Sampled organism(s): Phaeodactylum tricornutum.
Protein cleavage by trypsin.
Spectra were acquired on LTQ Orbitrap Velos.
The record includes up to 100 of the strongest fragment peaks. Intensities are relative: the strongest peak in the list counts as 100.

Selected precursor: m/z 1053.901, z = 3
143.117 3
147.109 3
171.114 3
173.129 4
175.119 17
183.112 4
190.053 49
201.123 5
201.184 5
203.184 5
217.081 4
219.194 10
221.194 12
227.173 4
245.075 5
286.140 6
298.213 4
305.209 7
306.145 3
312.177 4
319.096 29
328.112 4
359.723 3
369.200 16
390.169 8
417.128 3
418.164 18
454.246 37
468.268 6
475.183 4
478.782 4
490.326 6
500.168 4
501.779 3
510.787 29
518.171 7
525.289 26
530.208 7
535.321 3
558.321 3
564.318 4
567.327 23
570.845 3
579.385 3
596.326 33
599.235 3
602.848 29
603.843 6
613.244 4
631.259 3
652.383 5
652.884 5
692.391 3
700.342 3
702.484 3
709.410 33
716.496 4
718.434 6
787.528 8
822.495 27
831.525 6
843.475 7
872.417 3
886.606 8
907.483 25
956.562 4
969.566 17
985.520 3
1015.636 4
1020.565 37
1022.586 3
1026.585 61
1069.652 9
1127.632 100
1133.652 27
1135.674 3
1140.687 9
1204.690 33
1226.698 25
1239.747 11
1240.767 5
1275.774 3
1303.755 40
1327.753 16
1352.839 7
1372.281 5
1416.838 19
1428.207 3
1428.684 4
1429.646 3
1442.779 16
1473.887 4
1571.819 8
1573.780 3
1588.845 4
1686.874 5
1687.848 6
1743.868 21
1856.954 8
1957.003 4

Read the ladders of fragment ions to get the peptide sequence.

Converting the precursor at m/z 1053.901 (3+) to neutral mass gives 3158.681 Da.

In the y series, reading runs from the C-terminus and begins at water plus a proton (19.018):
y1 175.119: +156.101 = R
y2 312.177: +137.058 = H
y3 369.200: +57.023 = G
y4 468.268: +99.068 = V
y5 525.289: +57.021 = G
y6 596.326: +71.037 = A
y7 709.410: +113.084 = L/I
y8 822.495: +113.085 = L/I
y9 969.566: +147.071 = F
y10 1026.585: +57.019 = G
y11 1127.632: +101.047 = T
y12 1226.698: +99.066 = V
y13 1327.753: +101.055 = T
y14 1442.779: +115.026 = D
y15 1571.819: +129.040 = E
y17 1743.868: +172.049 = possibly D + G (order not shown)
y18 1856.954: +113.086 = L/I
Whole peptide (MH+) minus the last y ion: 1302.73 = an unresolved gap

Reading the b ions from the N-terminus, with a proton (1.007) as the start:
b1 190.053: +189.046 = M(+15.99) with the terminal +42.01
b2 319.096: +129.043 = E
b3 418.164: +99.068 = V
b4 475.183: +57.019 = G
b5 907.483: +432.300 = K(+304.21)
b6 1020.565: +113.082 = L/I
b7 1133.652: +113.087 = L/I
b8 1204.690: +71.038 = A
b9 1303.755: +99.065 = V
b10 1416.838: +113.083 = L/I

Together the steps give (+42.01)-M(+15.99)EVGK(+304.21)LLAVL<172.049>EDTVTGFLLAGVGHR, with each open stretch written as its mass. L stands for leucine or isoleucine, which have the same mass.

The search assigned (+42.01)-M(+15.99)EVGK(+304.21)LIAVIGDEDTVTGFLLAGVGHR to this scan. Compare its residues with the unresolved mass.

172.049: GD, 172.048 by calculation
Calculated mass 3158.695 Da; observed 3158.681 Da.

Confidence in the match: very high
Marked peaks: 143.117 -> int(AV-28), 171.114 -> int(AV), 173.129 -> int(TV-28), 175.119 -> y1, 183.112 -> int(TV-18), 190.053 -> b1, 201.123 -> int(TV), 217.081 -> int(DT), 227.173 -> int(LI), 245.075 -> int(DE), 286.140 -> int(EVG), 298.213 -> int(LIA), 306.145 -> int(TGF), 312.177 -> y2, 319.096 -> b2, 369.200 -> y3, 390.169 -> a3, 417.128 -> int(GDED), 418.164 -> b3, 454.246 -> b5^2, 468.268 -> y4, 475.183 -> b4, 490.326 -> int(GK(+304.21)), 501.779 -> b6-18^2, 510.787 -> b6^2, 525.289 -> y5, 558.321 -> b7-18^2, 564.318 -> y11^2, 567.327 -> b7^2, 596.326 -> y6, 602.848 -> b8^2, 652.383 -> b9^2, 652.884 -> b9^2+i, 692.391 -> y7-17, 702.484 -> int(VGK(+304.21)L), 709.410 -> y7, 716.496 -> int(GK(+304.21)LI), 822.495 -> y8, 907.483 -> b5, 969.566 -> y9, 1020.565 -> b6, 1026.585 -> y10, 1069.652 -> b7-64, 1127.632 -> y11, 1133.652 -> b7, 1140.687 -> b8-64, 1204.690 -> b8, 1226.698 -> y12, 1303.755 -> b9, 1327.753 -> y13, 1352.839 -> b10-64, 1416.838 -> b10, 1442.779 -> y14, 1571.819 -> y15, 1743.868 -> y17, 1856.954 -> y18